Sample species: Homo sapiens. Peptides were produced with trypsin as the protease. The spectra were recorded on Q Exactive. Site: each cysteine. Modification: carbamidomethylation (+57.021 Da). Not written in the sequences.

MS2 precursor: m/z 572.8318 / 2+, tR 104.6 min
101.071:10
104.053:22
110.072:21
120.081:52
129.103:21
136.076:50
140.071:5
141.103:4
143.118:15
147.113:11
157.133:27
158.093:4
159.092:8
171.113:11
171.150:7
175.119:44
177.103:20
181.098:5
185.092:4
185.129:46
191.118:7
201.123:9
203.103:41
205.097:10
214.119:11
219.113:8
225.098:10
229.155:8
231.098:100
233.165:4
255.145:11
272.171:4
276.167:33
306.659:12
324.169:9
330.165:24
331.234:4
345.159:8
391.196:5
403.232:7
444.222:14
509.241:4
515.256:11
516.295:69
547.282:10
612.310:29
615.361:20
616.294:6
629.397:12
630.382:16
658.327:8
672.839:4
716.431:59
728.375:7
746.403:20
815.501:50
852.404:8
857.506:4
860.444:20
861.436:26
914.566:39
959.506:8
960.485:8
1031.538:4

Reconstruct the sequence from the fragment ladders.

The 2+ precursor at m/z 572.8318 corresponds to a neutral mass of 1143.649 Da.

y series, C-terminal residue first, counted from water plus a proton (19.018):
y1 175.119: +156.101 = R
y3 403.232: +228.113 = a gap that fits D + L/I, or E + V, or M + P (order open)
y5 629.397: +226.165 = possibly L/I + L/I
y6 716.431: +87.034 = S
y7 815.501: +99.070 = V
y8 914.566: +99.065 = V
Mass difference, last y ion to MH+: 230.09 = a gap that fits E + T, or M + V (order open)

Series: b; read from: N-terminus; start: a proton (1.007):
b2 231.098: +230.091 = a gap that fits E + T, or M + V (order open)
b3 330.165: +99.067 = V

From these steps alone: [230.091]VVS[226.165][228.113]R.

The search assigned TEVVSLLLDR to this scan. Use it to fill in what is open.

- TE: calculated 230.090, observed 230.091
- LL: calculated 226.168, observed 226.165
- LD: calculated 228.111, observed 228.113
Calculated mass 1143.650 Da; observed 1143.649 Da.

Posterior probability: 99%
Interpreted peaks: y1-NH3 158.093; y1 175.119; a2 203.103; b2 231.098; b3 330.165; y3 403.232; y5 629.397; y6 716.431; y7 815.501; y8 914.566